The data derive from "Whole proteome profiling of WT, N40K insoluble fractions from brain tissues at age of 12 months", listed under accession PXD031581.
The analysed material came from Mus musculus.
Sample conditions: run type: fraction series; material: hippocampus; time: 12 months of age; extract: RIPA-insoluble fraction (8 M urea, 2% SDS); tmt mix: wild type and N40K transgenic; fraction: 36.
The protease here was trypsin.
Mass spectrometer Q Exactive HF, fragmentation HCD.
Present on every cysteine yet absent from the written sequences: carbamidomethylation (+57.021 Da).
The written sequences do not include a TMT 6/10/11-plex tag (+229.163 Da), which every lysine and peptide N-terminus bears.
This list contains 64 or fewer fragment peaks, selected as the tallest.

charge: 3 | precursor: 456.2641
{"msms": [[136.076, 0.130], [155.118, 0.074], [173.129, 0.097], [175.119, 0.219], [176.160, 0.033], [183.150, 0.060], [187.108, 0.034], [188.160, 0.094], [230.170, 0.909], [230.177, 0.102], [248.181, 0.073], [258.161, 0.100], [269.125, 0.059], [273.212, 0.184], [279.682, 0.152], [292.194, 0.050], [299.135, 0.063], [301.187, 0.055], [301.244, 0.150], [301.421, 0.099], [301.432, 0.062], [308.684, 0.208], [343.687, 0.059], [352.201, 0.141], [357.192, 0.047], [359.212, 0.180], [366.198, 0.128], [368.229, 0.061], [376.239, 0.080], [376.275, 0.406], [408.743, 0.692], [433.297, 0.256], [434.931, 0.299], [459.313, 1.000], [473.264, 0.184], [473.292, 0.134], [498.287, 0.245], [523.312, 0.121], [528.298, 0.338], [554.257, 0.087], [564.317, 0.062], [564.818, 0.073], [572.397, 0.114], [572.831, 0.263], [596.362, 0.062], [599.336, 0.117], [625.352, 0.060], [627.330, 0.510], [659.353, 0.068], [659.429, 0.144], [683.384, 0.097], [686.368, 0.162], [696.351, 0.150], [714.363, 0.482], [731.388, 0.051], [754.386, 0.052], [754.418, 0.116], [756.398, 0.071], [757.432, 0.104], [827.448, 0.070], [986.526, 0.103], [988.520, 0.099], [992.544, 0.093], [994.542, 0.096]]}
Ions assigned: whole tag = 230.170, b2++ = 258.161, b4-H2O++ = 357.192, b1 = 359.212, b4++ = 366.198, y1 = 376.275, prec-CH4SO+++ = 434.931, y2-CH4SO = 459.313, b2-NH3 = 498.287, y2 = 523.312, y3-CH4SO = 572.397, b3-NH3 = 627.330, y4-CH4SO = 659.429, b4-NH3 = 714.363, b4 = 731.388, b5-NH3 = 827.448
Proposed peptides:
  ERESIM[+15.9949]K	confident, 99%
Modified residues: oxidation on M6; Chemical formula: C52[13C]8H105N13[15N]2O18S; Calculated mass: 1365.7692 Da; Bonds covered: 5 of 6; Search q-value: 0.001; Stretches of unproven order: E3-S4